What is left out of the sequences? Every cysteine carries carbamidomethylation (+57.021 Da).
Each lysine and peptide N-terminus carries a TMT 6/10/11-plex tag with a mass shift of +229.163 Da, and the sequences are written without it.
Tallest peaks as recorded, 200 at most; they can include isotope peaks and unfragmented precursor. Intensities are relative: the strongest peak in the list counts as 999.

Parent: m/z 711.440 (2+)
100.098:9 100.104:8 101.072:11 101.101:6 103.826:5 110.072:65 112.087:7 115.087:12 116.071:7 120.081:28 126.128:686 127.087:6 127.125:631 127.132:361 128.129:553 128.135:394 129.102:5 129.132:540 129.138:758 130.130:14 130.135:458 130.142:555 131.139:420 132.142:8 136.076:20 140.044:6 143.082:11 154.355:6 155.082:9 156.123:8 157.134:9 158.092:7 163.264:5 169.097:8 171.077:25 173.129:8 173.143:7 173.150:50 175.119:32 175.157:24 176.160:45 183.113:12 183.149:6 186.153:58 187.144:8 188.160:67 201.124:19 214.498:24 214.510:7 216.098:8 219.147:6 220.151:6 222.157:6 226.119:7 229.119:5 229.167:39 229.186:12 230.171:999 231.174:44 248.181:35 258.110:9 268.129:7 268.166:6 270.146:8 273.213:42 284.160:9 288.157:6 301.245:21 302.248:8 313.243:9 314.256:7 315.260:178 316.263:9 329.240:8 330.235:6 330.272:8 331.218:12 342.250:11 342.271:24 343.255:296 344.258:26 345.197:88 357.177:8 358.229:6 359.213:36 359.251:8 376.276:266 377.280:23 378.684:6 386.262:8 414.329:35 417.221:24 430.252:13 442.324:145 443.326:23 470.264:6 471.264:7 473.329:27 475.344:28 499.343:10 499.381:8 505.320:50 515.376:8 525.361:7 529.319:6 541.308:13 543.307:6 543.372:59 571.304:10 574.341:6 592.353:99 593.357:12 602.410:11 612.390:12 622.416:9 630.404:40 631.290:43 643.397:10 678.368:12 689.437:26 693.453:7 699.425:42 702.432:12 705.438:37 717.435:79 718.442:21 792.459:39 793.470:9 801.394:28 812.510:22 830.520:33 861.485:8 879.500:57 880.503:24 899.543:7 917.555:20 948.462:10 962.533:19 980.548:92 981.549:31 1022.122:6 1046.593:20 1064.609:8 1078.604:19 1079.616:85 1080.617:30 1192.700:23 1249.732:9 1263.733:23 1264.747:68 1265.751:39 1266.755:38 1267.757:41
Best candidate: IVTSSLSEK [firm, 99%]
Calculated mass: 1420.8543 Da; Order not shown by the fragments: none
Fragment assignments: 230.171 -> cleaved tag | 129.138 -> reporter | 126.128 -> reporter | 127.125 -> reporter | 130.142 -> reporter | 128.129 -> reporter | 129.132 -> reporter | 130.135 -> reporter | 131.139 -> reporter | 128.135 -> reporter | 127.132 -> reporter | 343.255 -> b(1) | 376.276 -> y(1) | 315.260 -> a(1) | 442.324 -> b(2) | 592.353 -> y(3) | 980.548 -> y(7) | 1079.616 -> y(8) | 717.435 -> b(5) | 543.372 -> b(3) | 879.500 -> y(6) | 505.320 -> y(2) | 231.174 -> cleaved tag 13C | 699.425 -> b(5)-H2O | 630.404 -> b(4) | 705.438 -> y(4) | 414.329 -> a(2) | 830.520 -> b(6) | 981.549 -> y(7) 13C | 1080.617 -> y(8) 13C | 689.437 -> a(5) | 344.258 -> b(1) 13C | 880.503 -> y(6) 13C | 443.326 -> b(2) 13C | 377.280 -> y(1) 13C | 812.510 -> b(6)-H2O | 718.442 -> b(5) 13C | 1046.593 -> b(8) | 917.555 -> b(7) | 962.533 -> y(7)-H2O | 201.124 -> internal VT | 130.130 -> reporter | 612.390 -> b(4)-H2O | 183.113 -> internal VT-H2O | 702.432 -> parent-H2O(2+) | 593.357 -> y(3) 13C | 602.410 -> a(4) | 316.263 -> a(1) 13C | 270.146 -> internal VTS-H2O | 861.485 -> y(6)-H2O | 132.142 -> reporter 13C | 515.376 -> a(3) | 359.251 -> y(1)-NH3 | 173.129 -> internal VT-CO | 525.361 -> b(3)-H2O | 899.543 -> b(7)-H2O | 288.157 -> internal VTS | 574.341 -> y(3)-H2O
Likely interfering peptide: DGGGDVAFVK, 2+, precursor 711.91. Ions: 475.344 -> y(2) | 622.416 -> y(3) | 631.290 -> b(5) | 693.453 -> y(4) | 801.394 -> b(7) | 948.462 -> b(8)

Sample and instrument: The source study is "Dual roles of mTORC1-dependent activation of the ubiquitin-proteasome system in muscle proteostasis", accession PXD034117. Derived from Mus musculus. Conditions of this sample: material: skeletal muscle. Proteolysis: trypsin. Instrument for these spectra: Q Exactive HF.